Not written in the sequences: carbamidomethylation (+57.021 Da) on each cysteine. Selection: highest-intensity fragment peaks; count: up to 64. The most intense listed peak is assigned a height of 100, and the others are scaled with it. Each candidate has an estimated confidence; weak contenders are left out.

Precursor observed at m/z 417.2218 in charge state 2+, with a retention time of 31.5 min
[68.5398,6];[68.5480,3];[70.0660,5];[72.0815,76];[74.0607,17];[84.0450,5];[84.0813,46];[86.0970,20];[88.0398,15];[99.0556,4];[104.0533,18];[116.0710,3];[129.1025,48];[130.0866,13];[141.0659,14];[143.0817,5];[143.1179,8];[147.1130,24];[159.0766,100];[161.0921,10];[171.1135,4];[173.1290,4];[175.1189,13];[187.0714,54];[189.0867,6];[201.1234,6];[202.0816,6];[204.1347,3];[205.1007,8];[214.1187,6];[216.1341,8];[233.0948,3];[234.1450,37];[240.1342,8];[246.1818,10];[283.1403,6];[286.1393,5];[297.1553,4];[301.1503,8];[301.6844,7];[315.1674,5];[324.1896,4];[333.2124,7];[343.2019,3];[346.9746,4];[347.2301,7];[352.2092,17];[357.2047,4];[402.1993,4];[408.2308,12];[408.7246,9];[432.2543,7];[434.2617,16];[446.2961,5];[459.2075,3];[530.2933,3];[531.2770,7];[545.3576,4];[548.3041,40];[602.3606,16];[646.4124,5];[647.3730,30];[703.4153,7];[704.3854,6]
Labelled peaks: 147.1130 = y1, 234.1450 = y2, 347.2301 = y3, 434.2617 = y4, 548.3041 = y5, 647.3730 = y6, 324.1896 = y6++, 187.0714 = b2, 286.1393 = b3, 129.1025 = y1-H2O, 130.0866 = y1-NH3, 216.1341 = y2-H2O, 530.2933 = y5-H2O, 531.2770 = y5-NH3, 88.0398 = a1, 159.0766 = a2, 143.1179 = int(AV-CO), 171.1135 = int(AV), 173.1290 = int(SI-CO), 201.1234 = int(SI), 202.0816 = int(NS), 214.1187 = int(VN), 283.1403 = int(VNS-H2O), 297.1553 = int(NSI-H2O), 301.1503 = int(VNS), 315.1674 = int(NSI), 402.1993 = int(NSIS), 72.0815 = Imm-V, 84.0813 = Imm-K-NH3, 86.0970 = Imm-L/I
Match: DAVNSISK
Estimated confidence: secure, 99%
Modifications: none; Chemical formula: C34H60N10O14; Matched intensity: 70%; Backbone bonds with an ion: 6 of 7; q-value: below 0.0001; From protein: ATP-dependent Clp protease ATP-binding subunit ClpC (clpC, Q99W78); Precursor neutral mass: 832.429 Da; Order not fixed by the main ion series: D1-A2

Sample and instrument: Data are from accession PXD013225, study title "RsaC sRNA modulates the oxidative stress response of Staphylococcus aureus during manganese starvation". This one is from Staphylococcus aureus. Conditions of this sample: material: cytoplasmic proteins; method: label-free nanoLC-MS/MS. Protease used: trypsin.